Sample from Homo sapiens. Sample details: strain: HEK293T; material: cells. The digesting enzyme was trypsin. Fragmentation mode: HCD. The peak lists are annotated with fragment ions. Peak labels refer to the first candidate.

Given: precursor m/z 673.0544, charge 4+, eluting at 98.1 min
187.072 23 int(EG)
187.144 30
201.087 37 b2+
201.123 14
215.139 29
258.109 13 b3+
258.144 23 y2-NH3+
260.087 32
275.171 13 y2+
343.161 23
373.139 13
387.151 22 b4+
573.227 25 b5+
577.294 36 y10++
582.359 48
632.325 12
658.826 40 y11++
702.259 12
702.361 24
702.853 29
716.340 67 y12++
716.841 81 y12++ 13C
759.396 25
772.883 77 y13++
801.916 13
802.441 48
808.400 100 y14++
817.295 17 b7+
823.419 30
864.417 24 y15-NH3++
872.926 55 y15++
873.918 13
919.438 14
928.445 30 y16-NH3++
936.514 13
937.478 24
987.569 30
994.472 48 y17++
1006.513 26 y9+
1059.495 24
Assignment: AEGEWEDQEALDYFSDKESGKQK
Estimated confidence: high
Mods: none
Formula: C116H169N29O45
Theoretical neutral mass: 2688.1827 Da
Error: +2.1 ppm
Bonds covered: 14 of 22
Protein: Bcl-2-associated transcription factor 1 (BCLAF1, Q9NYF8)
Residues whose order the peaks leave open: A1-E2, S15-K21, Q22-K23